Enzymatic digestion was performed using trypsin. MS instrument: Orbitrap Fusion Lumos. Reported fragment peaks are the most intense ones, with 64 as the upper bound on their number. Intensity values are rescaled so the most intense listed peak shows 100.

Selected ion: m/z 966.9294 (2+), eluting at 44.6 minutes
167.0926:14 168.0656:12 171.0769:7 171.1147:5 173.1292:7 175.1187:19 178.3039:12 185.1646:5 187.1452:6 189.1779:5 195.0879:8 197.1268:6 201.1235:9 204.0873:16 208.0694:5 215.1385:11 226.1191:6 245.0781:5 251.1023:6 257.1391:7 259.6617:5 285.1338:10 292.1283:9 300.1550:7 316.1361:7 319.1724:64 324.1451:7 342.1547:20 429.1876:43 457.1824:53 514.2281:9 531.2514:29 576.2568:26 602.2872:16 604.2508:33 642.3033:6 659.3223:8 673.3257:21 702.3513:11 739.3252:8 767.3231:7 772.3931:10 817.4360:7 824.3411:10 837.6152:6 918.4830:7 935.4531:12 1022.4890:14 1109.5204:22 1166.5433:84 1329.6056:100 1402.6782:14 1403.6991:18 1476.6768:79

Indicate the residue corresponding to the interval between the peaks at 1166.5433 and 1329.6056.
With a residue mass of 163.0633, tyrosine (Y) matches the gap of 163.0623.

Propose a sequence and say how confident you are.
* DFGHFYGSSYVAAPDGSR, firm

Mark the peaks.
175.1187 -> y1, 319.1724 -> y3, 531.2514 -> y5, 602.2872 -> y6, 673.3257 -> y7, 772.3931 -> y8, 935.4531 -> y9, 1022.4890 -> y10, 1109.5204 -> y11, 1166.5433 -> y12, 1329.6056 -> y13, 1476.6768 -> y14, 457.1824 -> b4, 604.2508 -> b5, 824.3411 -> b7, 514.2281 -> y5-NH3, 292.1283 -> a3, 429.1876 -> a4, 576.2568 -> a5, 167.0926 -> internal GH-CO, 195.0879 -> internal GH, 251.1023 -> internal SY, 257.1391 -> internal HF-CO, 285.1338 -> internal HF, 342.1547 -> internal FGH

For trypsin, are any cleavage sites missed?
Missed sites: 0.